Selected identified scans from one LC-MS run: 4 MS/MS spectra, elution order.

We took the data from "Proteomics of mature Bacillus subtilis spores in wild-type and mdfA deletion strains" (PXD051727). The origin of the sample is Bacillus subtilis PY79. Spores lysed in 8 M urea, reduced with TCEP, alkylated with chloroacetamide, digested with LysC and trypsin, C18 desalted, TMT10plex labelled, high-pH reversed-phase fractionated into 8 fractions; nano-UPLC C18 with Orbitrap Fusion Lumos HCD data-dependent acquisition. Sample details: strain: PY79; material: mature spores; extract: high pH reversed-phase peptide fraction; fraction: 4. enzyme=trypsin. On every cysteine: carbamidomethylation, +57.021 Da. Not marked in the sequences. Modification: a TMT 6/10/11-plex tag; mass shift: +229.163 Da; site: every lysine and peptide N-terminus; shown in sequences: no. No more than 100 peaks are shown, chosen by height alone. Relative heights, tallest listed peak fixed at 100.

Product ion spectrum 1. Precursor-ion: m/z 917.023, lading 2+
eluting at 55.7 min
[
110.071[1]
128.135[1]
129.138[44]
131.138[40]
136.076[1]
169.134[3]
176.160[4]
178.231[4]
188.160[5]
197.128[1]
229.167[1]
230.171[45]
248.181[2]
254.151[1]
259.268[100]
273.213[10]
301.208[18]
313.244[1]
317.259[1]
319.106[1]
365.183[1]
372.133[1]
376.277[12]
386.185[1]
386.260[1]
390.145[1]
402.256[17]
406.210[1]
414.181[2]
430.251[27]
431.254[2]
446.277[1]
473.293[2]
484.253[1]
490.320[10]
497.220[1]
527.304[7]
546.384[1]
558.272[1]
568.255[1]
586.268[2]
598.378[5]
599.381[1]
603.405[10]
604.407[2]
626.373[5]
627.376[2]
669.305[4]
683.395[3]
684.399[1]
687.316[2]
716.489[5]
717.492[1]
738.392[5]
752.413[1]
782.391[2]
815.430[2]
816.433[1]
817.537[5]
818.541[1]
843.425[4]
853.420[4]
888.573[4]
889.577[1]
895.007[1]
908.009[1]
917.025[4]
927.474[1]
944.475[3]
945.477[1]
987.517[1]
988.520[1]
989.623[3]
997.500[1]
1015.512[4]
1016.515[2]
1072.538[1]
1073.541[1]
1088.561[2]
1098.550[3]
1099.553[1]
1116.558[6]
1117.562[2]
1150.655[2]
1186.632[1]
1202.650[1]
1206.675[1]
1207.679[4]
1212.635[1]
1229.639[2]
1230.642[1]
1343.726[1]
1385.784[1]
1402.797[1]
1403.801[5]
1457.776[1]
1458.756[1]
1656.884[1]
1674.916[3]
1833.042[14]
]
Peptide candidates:
  AEPVGCTATILNK as its M+1 isotope | confident
Monoisotopic mass: 1831.0279 Da; Backbone bonds with an ion: 12 of 12; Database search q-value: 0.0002; Protein match: Manganese-dependent inorganic pyrophosphatase (ppaC, P37487)
What each peak is:
  128.135 reporter ion
  129.138 reporter ion
  131.138 reporter ion
  169.134 internal PV-CO
  197.128 internal PV
  230.171 whole tag
  254.151 internal PVG
  273.213 a1
  301.208 b1
  319.106 internal GCT
  376.277 y1
  390.145 internal GCTA
  402.256 a2
  414.181 internal PVGC
  430.251 b2
  431.254 b2 iso1
  473.293 y2-NH3
  490.320 y2
  527.304 b3
  586.268 internal PVGCTA
  598.378 a4
  599.381 a4 iso1
  603.405 y3
  604.407 y3 iso1
  626.373 b4
  627.376 b4 iso1
  683.395 b5
  684.399 b5 iso1
  716.489 y4
  717.492 y4 iso1
  815.430 a6
  816.433 a6 iso1
  817.537 y5
  818.541 y5 iso1
  843.425 b6
  888.573 y6
  889.577 y6 iso1
  908.009 precursor-NH3++
  944.475 b7
  945.477 b7 iso1
  987.517 a8
  988.520 a8 iso1
  989.623 y7
  997.500 b8-H2O
  1015.512 b8
  1016.515 b8 iso1
  1088.561 a9
  1098.550 b9-H2O
  1099.553 b9-H2O iso1
  1116.558 b9
  1117.562 b9 iso1
  1206.675 y9
  1207.679 y9 iso1
  1229.639 b10
  1230.642 b10 iso1
  1402.797 y11
  1403.801 y11 iso1

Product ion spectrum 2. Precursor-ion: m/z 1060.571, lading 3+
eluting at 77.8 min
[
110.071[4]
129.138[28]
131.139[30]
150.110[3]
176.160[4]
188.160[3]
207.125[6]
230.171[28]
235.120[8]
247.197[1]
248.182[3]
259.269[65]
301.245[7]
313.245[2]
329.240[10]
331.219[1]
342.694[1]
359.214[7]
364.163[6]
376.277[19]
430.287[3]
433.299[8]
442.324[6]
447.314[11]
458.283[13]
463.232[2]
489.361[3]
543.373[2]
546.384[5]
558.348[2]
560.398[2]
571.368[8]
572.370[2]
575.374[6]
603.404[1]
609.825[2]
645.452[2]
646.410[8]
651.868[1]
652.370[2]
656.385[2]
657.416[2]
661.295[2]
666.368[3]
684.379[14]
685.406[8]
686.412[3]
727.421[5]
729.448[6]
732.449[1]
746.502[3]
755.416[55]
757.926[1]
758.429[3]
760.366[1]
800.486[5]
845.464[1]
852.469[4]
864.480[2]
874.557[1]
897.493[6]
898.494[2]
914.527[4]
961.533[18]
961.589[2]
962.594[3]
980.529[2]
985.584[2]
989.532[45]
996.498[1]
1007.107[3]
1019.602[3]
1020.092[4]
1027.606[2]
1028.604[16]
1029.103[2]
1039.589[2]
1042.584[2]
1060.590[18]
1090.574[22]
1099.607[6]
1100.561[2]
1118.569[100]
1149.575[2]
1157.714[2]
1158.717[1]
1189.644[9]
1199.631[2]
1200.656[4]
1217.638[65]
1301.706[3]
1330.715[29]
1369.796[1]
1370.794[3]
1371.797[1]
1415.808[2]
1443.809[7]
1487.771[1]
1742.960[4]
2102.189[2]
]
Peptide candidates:
  EVPEAPHEVLLALDATTGQNAM(+15.99)AQAK as its M+1 isotope | probable
Monoisotopic mass: 3177.6746 Da; Backbone bonds with an ion: 17 of 25; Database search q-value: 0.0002; Protein match: Signal recognition particle receptor FtsY (ftsY, P51835)
What each peak is:
  110.071 imm(H)
  129.138 reporter ion
  131.139 reporter ion
  207.125 internal PH-CO
  230.171 whole tag
  235.120 internal PH
  331.219 a1
  359.214 b1
  364.163 internal PHE
  376.277 y1
  430.287 a2
  447.314 y2
  458.283 b2
  463.232 internal PHEV
  558.348 y3-NH3
  575.374 y3
  646.410 y4
  656.385 a4
  661.295 internal PEAPHE
  666.368 b4-H2O
  684.379 b4
  727.421 a5
  729.448 y5-CH4SO
  755.416 b5
  757.926 b12++
  758.429 b12++ iso1
  800.486 y6-CH4SO
  852.469 b6
  864.480 y6
  914.527 y7-CH4SO
  961.533 a7
  989.532 b7
  1042.584 y8-CH4SO
  1090.574 a8
  1099.607 y9-CH4SO
  1100.561 b8-H2O
  1118.569 b8
  1189.644 a9
  1199.631 b9-H2O
  1200.656 y10-CH4SO
  1217.638 b9
  1301.706 y11-CH4SO
  1330.715 b10
  1415.808 a11
  1443.809 b11
  1487.771 y13-CH4SO
  1742.960 b14

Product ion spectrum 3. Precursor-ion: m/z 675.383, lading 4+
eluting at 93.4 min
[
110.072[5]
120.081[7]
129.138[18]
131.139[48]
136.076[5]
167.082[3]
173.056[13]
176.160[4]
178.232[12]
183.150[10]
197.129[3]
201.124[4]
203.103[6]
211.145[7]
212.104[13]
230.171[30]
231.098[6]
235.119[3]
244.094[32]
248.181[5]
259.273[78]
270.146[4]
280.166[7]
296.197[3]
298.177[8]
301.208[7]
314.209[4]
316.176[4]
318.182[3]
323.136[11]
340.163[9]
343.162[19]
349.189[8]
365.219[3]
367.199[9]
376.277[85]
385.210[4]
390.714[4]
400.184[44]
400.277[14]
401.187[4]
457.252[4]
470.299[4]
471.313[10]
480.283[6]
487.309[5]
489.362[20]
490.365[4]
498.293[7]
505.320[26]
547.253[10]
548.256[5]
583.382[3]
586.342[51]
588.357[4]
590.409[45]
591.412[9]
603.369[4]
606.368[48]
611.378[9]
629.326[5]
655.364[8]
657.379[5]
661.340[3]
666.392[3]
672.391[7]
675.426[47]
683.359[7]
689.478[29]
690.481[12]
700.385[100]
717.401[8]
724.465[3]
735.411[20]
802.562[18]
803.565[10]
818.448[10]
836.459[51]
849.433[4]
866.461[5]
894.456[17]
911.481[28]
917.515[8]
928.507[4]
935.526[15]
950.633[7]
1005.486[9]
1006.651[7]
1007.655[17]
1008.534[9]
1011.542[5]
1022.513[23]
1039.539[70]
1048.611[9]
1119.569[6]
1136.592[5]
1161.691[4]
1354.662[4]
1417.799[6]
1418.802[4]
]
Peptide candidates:
  AVADNPNQPLSSLLLVTETEK as its M+1 isotope | confident
Monoisotopic mass: 2696.5002 Da; Backbone bonds with an ion: 16 of 20; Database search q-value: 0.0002; Protein match: Surfactin synthase subunit 2 (srfAB, Q04747)
What each peak is:
  129.138 reporter ion
  131.139 reporter ion
  183.150 internal PL-CO
  201.124 internal LS
  203.103 internal TE-CO
  211.145 internal PL
  212.104 internal NP
  230.171 whole tag
  231.098 internal TE
  280.166 internal PLS-H2O
  296.197 internal SLL-H2O
  298.177 internal PLS
  301.208 b1
  314.209 internal SLL
  340.163 internal PNQ
  376.277 y1
  385.210 internal PLSS
  400.184 internal VADN
  400.277 b2
  401.187 internal VADN iso1
  471.313 b3
  487.309 y2-H2O
  498.293 internal PLSSL
  505.320 y2
  586.342 b4
  588.357 y3-H2O
  606.368 y3
  611.378 internal PLSSLL
  672.391 a5
  683.359 b5-NH3
  700.385 b5
  717.401 y4-H2O
  735.411 y4
  818.448 y5-H2O
  836.459 y5
  894.456 b7-NH3
  911.481 b7
  917.515 y6-H2O
  935.526 y6
  1011.542 a8
  1022.513 b8-NH3
  1039.539 b8
  1048.611 y7
  1119.569 b9-NH3
  1136.592 b9
  1161.691 y8

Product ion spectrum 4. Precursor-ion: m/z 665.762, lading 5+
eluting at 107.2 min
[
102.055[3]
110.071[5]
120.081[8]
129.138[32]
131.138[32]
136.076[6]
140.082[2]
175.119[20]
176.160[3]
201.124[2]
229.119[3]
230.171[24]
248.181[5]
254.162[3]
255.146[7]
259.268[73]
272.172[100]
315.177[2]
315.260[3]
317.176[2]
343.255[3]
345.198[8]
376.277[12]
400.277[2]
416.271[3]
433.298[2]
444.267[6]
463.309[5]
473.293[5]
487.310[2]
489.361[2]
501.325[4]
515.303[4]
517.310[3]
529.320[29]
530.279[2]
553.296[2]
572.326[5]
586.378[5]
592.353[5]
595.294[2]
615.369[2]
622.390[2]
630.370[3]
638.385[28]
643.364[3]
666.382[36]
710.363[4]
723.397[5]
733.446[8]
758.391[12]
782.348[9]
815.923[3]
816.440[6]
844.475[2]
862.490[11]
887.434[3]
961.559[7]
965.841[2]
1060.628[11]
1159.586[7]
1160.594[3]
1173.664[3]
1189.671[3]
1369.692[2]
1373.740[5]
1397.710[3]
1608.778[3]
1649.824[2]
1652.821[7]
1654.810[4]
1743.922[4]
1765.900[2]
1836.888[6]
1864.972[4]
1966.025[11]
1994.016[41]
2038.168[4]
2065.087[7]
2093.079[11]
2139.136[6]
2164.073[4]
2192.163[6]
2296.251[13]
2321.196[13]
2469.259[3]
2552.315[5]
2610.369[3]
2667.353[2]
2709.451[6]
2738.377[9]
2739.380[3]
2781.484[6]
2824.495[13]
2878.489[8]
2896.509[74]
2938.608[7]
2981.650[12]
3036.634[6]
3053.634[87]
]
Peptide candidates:
  DVAGADEEKQELVEVVEFLKDPR with a sodium ion in place of a proton (+21.982 Da) (unlocalised) | probable
Protein match: ATP-dependent zinc metalloprotease FtsH (ftsH, P37476)
What each peak is:
  102.055 imm(E)
  120.081 imm(F)
  129.138 reporter ion
  131.138 reporter ion
  175.119 y1
  201.124 internal VE-CO
  229.119 internal VE
  230.171 whole tag
  254.162 y2-H2O
  255.146 y2-NH3
  272.172 y2
  345.198 b1
  416.271 a2
  444.267 b2
  473.293 internal KD
  487.310 a3
  515.303 b3
  572.326 b4
  586.378 internal LKD
  615.369 a5
  643.364 b5
  733.446 internal FLKD
  758.391 b6
  887.434 b7
  1373.740 b9
  1652.821 b11
  1765.900 b12
  1864.972 b13
  1966.025 a14
  1994.016 b14
  2065.087 a15
  2093.079 b15
  2192.163 b16
  2321.196 b17
  2938.608 b20
  3036.634 b21-NH3
  3053.634 b21